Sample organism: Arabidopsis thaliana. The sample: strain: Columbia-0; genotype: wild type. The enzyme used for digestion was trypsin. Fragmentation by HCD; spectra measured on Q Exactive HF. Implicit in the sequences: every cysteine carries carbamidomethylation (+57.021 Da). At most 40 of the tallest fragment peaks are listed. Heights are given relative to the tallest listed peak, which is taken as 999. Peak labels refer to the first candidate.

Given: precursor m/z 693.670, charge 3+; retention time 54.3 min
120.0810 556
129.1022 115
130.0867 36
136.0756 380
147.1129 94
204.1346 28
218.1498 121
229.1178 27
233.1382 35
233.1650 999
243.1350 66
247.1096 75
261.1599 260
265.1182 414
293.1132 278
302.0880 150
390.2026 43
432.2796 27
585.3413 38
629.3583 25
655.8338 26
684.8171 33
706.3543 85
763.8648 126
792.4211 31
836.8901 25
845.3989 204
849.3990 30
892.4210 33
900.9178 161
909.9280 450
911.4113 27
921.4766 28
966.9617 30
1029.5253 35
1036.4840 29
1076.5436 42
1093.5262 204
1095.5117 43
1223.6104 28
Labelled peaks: 147.11 y1 +K | 218.15 y2 +A | 1076.54 y9 | 1223.61 y10 +F | 655.83 y11++ +S | 706.35 y12++ +T | 763.86 y13++ +D | 845.40 y14++ +Y | 909.93 y15++ +E | 261.16 b2 +FI | 390.20 b3 +E | 966.96 b16++ | 129.10 y1-H2O | 130.09 y1-NH3 | 836.89 y14-NH3++ | 900.92 y15-H2O++ | 233.17 a2 | 243.14 int(IE) | 265.12 int(EY-CO) | 293.11 int(EY) | 120.08 immonium F | 136.08 immonium Y
Call: FIEYDTSFSEEEKKQAK, almost certain
Chemical formula: C93H139N21O33 | Bond coverage: 9 of 16 | Order taken from the database: F1-I2, S9-Q15